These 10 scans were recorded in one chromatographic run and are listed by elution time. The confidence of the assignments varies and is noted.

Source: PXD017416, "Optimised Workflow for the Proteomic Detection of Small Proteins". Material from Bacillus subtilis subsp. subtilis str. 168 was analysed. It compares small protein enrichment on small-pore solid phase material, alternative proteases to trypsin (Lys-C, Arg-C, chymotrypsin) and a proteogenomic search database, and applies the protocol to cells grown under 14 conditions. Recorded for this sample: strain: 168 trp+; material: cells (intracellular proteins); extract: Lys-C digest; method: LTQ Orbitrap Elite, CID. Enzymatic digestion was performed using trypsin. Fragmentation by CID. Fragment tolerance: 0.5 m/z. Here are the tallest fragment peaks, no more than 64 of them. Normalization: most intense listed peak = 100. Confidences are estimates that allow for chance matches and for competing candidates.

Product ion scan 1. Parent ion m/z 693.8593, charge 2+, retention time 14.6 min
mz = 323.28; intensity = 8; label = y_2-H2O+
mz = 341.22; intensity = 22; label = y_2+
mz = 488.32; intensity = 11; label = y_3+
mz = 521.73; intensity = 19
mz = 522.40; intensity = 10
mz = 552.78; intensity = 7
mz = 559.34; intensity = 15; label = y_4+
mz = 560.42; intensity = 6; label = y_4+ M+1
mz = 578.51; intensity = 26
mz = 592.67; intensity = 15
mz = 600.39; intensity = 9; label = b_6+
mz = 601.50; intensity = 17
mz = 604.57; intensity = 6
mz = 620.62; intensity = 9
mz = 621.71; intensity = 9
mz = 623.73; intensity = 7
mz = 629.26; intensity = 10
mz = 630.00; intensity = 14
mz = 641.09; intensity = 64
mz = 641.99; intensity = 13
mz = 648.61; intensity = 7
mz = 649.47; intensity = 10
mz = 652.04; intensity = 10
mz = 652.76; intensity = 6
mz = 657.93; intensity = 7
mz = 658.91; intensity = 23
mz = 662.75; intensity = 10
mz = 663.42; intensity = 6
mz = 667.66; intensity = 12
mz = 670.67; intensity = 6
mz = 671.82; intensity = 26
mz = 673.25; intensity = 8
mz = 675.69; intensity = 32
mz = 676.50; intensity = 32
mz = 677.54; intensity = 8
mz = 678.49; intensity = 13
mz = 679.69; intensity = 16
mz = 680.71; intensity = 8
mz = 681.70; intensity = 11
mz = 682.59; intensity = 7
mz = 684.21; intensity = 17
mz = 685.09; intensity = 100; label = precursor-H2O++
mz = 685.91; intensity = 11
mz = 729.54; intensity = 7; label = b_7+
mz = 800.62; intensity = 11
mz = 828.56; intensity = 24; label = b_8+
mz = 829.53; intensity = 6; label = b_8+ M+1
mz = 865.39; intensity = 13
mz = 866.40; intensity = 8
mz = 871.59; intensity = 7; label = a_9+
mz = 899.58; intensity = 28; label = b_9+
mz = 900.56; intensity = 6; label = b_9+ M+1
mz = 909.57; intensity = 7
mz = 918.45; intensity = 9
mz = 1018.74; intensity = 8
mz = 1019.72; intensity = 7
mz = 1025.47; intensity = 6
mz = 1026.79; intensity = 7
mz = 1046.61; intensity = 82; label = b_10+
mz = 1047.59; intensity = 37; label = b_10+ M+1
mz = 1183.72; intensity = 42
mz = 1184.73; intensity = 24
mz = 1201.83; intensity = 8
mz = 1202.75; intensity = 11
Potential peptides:
* SGAEVREVAFH(cam)K, probability 70%
* anything else, probability 30%
Observed mass: 1385.704 Da

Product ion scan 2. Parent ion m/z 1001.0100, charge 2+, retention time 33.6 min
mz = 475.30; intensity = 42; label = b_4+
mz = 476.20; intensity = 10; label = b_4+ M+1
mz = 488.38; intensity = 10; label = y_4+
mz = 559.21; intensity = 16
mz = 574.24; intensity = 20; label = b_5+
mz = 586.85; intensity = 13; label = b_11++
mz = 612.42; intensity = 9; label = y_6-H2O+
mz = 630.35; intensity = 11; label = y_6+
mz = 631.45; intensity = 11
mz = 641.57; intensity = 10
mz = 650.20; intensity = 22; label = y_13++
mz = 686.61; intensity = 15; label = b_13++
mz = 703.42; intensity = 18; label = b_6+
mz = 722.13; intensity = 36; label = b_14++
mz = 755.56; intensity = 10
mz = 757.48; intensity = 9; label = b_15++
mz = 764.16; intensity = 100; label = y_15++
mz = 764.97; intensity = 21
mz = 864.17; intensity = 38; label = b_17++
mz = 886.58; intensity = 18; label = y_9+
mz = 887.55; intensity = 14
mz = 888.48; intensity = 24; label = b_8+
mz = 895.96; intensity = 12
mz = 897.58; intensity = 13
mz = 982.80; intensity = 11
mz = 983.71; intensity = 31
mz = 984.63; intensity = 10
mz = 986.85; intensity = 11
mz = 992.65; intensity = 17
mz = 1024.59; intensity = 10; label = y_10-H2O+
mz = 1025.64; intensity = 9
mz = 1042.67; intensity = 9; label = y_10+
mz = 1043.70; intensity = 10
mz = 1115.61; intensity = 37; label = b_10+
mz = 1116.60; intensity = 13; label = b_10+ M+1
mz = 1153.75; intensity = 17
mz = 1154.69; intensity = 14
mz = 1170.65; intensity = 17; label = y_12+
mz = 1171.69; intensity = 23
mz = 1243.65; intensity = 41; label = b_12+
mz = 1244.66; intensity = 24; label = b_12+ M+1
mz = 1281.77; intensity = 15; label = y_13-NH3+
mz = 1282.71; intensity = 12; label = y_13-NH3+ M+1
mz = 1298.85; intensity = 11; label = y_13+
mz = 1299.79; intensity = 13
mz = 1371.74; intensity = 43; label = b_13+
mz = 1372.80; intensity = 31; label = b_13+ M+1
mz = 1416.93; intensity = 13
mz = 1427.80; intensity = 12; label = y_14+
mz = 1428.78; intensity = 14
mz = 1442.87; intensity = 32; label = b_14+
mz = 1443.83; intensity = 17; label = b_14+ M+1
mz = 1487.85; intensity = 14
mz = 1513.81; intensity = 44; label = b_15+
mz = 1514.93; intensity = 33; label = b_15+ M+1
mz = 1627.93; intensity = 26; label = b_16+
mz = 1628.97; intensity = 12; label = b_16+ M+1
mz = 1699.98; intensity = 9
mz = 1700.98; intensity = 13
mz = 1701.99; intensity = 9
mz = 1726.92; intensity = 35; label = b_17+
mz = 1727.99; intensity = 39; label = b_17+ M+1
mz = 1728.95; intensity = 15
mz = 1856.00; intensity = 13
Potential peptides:
* (+26)-VSFDVEQGARGAQAANVQK, probability 90%
Error: -1.1 ppm | Share of listed intensity explained: 71% | Bonds covered: 14 of 18 | Observed mass: 2000.005 Da

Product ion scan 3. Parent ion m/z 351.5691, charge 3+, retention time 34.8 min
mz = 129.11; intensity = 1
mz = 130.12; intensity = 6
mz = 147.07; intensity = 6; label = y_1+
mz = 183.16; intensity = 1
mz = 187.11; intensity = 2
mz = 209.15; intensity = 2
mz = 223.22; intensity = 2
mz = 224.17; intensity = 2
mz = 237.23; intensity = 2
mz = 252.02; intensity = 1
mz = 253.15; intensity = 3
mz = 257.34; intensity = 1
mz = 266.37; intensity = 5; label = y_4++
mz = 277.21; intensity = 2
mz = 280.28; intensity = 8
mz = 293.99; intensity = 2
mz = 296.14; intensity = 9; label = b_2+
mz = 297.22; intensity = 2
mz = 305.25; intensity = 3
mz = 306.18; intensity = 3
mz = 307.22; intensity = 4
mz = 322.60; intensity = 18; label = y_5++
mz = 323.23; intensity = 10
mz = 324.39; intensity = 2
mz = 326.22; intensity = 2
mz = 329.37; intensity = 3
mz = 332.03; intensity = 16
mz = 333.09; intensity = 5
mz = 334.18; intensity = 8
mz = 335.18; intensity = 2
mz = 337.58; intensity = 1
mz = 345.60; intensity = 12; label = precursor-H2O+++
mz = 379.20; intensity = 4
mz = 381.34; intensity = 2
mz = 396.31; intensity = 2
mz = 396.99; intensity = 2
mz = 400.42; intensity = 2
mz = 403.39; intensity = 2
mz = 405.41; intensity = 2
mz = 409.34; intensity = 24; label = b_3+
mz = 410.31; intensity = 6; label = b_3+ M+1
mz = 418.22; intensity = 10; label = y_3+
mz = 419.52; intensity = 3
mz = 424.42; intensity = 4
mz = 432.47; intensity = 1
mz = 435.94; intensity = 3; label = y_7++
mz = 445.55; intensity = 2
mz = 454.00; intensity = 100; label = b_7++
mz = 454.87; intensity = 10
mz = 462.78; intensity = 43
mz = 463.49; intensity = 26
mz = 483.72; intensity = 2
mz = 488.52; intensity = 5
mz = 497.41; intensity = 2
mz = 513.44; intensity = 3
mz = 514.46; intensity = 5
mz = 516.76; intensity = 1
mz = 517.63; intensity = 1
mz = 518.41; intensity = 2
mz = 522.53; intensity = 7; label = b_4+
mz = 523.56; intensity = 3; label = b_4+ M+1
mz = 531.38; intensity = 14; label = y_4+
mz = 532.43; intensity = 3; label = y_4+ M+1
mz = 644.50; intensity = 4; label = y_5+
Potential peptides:
* (+26)-RILLLRDK, probability 85%
* anything else, probability 15%
Error: -1.1 ppm | Share of listed intensity explained: 50% | Bonds covered: 6 of 7 | Observed mass: 1051.685 Da

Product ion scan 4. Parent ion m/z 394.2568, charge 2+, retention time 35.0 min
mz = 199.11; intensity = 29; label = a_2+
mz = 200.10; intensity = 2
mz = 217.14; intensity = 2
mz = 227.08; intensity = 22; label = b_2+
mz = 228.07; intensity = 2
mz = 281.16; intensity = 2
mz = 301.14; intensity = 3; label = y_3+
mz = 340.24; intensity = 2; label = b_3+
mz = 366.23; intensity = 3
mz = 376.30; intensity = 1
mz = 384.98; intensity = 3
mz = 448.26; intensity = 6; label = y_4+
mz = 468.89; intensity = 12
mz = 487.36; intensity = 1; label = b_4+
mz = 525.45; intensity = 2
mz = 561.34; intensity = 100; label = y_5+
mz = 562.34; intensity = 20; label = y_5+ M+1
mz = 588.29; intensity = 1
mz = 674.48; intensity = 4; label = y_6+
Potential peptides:
* LIIFGPK, probability 99%
Elemental formula: C40H66N8O8 | Error: -1.7 ppm | Share of listed intensity explained: 87% | Bonds covered: 4 of 6 | Observed mass: 786.499 Da | Peptide ends: one end was not made by the enzyme

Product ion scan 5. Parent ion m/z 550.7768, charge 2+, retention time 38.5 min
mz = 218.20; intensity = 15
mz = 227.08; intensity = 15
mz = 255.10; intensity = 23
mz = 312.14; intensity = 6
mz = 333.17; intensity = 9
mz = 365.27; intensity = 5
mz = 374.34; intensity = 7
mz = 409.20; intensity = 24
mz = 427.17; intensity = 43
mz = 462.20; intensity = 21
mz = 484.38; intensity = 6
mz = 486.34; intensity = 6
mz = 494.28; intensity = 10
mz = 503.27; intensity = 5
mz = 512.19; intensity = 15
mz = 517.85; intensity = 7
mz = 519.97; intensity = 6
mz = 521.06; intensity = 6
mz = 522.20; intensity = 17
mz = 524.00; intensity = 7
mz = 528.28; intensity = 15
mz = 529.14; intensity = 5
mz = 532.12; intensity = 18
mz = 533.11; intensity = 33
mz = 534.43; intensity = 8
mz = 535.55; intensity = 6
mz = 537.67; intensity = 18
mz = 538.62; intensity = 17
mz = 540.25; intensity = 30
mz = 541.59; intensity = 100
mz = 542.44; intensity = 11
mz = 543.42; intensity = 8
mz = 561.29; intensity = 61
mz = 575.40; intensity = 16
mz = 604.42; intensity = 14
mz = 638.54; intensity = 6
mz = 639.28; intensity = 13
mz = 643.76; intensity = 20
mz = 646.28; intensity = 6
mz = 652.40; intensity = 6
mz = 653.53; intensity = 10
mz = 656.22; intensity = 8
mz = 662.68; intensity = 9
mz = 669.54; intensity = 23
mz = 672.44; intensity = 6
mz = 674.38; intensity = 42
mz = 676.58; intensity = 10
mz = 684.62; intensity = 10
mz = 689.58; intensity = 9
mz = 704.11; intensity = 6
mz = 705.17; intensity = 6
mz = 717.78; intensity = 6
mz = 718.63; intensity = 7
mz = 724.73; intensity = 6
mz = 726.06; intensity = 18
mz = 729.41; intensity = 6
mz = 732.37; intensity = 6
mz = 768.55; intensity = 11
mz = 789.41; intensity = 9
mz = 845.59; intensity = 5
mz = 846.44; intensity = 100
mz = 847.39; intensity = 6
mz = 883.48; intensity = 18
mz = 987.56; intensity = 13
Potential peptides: not identified
Observed mass: 1099.539 Da

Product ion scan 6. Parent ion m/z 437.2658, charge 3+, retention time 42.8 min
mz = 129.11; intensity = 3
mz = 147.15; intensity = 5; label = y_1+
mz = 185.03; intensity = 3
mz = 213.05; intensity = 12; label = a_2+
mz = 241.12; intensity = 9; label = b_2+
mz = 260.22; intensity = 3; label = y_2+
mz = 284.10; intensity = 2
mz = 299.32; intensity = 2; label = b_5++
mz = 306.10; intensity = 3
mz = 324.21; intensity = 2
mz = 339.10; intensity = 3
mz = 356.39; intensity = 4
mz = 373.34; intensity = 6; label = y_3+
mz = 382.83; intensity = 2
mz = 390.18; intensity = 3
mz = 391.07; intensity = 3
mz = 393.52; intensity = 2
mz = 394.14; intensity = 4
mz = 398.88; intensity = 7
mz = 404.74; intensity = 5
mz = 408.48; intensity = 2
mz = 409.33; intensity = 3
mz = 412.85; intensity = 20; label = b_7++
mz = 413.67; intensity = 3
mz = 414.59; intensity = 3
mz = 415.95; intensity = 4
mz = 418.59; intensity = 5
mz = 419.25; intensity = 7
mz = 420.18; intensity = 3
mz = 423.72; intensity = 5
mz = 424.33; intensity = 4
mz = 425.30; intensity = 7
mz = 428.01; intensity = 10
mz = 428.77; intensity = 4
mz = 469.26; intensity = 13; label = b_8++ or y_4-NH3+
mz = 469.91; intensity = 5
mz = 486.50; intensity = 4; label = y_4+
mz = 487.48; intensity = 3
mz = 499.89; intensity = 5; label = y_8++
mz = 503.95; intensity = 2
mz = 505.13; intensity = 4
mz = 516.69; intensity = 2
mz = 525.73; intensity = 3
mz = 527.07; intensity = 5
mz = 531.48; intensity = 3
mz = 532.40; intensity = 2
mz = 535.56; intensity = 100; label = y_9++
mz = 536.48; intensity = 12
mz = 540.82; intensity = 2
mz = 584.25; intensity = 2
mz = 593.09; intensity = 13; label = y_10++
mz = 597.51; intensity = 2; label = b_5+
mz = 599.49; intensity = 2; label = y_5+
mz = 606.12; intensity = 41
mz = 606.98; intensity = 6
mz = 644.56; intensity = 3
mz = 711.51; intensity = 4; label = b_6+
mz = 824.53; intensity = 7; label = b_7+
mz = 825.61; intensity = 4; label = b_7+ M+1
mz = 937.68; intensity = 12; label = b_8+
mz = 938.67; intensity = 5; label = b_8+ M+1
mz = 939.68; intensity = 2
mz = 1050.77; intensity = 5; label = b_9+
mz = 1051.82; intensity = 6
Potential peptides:
* (+26)-VDAERNLLLIK, probability 85%
* anything else, probability 15%
Error: -0.7 ppm | Share of listed intensity explained: 53% | Bonds covered: 9 of 10 | Observed mass: 1308.776 Da

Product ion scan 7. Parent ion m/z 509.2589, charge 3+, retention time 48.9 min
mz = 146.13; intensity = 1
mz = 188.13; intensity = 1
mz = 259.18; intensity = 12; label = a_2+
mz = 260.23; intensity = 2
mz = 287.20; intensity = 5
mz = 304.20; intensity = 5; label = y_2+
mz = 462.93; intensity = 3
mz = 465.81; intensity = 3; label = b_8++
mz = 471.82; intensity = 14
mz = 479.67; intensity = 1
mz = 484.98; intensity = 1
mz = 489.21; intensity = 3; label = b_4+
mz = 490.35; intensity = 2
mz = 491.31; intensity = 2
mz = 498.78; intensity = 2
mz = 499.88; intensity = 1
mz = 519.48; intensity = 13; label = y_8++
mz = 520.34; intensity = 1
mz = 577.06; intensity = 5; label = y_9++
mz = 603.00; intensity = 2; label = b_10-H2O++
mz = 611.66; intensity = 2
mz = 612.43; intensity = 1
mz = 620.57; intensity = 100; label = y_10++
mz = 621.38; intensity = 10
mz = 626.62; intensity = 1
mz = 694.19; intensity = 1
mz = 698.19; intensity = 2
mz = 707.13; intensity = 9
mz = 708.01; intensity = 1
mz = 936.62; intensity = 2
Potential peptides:
* (+26)-LFSDIATRYEER, probability 75%
* anything else, probability 25%
Observed mass: 1524.755 Da

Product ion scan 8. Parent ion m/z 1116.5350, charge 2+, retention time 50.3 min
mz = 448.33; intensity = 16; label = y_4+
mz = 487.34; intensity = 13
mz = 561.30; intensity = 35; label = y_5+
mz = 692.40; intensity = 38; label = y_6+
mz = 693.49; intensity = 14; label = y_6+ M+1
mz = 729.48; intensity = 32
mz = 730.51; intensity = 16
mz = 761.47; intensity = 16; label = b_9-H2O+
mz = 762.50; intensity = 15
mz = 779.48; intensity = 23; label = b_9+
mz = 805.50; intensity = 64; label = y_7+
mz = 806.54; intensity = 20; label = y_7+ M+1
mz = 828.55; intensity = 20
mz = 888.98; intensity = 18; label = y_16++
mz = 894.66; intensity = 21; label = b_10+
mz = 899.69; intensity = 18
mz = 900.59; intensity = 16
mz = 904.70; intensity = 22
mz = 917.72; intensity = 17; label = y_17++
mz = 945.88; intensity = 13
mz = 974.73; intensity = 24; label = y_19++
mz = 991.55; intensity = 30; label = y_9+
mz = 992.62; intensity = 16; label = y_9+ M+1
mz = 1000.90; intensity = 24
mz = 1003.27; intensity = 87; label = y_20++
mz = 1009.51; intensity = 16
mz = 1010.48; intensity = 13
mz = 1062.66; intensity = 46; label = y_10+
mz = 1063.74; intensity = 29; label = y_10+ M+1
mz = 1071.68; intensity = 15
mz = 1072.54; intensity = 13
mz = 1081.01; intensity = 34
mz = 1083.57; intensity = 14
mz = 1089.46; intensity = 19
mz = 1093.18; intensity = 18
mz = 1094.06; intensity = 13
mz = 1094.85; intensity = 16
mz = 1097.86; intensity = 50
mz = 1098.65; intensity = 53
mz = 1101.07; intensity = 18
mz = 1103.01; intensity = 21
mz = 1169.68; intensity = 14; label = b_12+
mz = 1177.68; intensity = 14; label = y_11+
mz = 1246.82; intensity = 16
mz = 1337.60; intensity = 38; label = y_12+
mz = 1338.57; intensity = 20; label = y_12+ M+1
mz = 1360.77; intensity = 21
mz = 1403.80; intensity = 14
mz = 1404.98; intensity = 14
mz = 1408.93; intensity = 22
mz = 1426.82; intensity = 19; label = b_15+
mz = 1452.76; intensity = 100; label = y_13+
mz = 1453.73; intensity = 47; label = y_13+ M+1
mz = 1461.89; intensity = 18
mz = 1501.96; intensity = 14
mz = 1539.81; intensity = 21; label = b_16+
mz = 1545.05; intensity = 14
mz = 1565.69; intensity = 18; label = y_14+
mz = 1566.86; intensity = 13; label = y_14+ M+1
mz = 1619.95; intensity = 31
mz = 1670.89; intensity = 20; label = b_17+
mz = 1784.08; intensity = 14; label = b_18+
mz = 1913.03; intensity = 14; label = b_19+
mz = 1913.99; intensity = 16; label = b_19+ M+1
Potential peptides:
* LLGGGGPNIDC(cam)DASVLMLEN(deam)GK selected as M+1, probability 90%
Elemental formula: C93H155N25O34S2 | Share of listed intensity explained: 57% | Bonds covered: 15 of 21 | Observed mass: 2231.055 Da (M+1 peak)

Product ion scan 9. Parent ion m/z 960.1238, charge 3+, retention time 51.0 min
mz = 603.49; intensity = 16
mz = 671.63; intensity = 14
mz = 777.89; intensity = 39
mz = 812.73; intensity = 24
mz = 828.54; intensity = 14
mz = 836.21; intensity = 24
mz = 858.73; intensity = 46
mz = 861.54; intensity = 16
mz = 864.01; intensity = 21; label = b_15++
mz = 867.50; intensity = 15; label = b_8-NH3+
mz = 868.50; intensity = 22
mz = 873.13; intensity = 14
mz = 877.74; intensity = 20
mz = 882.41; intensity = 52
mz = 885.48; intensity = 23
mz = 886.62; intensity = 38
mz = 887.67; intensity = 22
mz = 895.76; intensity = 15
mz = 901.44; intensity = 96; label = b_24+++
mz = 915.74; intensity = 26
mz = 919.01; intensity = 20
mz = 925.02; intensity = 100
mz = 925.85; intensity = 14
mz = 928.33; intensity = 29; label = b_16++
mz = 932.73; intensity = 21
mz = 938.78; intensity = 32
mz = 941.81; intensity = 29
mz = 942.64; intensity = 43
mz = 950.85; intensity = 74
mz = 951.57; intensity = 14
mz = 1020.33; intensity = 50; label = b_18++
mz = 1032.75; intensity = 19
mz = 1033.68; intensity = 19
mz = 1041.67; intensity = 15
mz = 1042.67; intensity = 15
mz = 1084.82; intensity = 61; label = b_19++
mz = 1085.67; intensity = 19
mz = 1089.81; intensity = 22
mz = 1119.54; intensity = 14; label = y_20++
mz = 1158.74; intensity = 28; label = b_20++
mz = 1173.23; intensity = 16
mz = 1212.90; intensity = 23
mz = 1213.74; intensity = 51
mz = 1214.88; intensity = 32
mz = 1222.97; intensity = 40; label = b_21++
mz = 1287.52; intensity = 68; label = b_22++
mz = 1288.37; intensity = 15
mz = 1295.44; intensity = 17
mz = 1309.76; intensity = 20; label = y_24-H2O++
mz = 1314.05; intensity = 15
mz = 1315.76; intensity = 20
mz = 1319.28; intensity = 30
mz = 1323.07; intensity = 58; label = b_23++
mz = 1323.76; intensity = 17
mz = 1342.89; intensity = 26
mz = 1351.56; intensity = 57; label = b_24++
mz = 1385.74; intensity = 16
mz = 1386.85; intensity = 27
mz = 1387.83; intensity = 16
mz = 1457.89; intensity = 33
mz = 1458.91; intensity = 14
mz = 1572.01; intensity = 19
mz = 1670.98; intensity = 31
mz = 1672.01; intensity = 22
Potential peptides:
* IQ(deam)DAVLNEYHRLGDTEALEFEEAGAS, probability 35%
* IQDAVLNEYHR(cit)LGDTEALEFEEAGAS, probability 25%
* IQDAVLN(deam)EYHRLGDTEALEFEEAGAS, probability 15%
* anything else, probability 25%
Observed mass: 2877.350 Da

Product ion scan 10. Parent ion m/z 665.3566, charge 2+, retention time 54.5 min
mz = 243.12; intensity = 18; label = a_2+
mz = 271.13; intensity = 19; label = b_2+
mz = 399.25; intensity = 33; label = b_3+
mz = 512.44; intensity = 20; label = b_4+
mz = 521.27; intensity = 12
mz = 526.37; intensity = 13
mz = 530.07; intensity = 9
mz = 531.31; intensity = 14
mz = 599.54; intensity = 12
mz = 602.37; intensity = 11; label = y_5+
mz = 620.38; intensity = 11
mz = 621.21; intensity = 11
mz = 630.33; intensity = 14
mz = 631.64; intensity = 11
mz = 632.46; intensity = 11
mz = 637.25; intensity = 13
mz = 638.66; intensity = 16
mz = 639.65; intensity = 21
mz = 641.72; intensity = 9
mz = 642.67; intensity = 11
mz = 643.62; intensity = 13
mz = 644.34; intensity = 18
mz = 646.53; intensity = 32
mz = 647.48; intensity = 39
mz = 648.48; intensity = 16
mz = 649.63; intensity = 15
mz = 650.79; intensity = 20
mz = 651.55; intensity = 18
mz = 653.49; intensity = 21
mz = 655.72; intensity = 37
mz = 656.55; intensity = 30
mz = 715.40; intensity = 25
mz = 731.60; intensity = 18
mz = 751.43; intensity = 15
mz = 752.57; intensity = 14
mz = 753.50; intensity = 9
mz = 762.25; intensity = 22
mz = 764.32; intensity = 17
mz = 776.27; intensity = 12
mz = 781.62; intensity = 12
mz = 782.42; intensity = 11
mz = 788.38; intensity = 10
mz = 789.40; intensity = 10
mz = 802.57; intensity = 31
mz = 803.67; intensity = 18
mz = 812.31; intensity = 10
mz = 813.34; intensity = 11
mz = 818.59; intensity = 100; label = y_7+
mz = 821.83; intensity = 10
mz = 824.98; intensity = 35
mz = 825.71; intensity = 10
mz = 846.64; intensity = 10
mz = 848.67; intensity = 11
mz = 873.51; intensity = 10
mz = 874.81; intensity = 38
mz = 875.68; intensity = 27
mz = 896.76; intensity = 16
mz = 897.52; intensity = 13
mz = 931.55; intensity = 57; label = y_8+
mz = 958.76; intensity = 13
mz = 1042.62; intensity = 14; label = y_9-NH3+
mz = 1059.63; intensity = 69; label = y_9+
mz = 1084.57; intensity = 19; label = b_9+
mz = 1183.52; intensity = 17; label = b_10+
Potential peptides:
* (+26)-MIQLSEDQIVK, probability 75%
* anything else, probability 25%
Observed mass: 1328.699 Da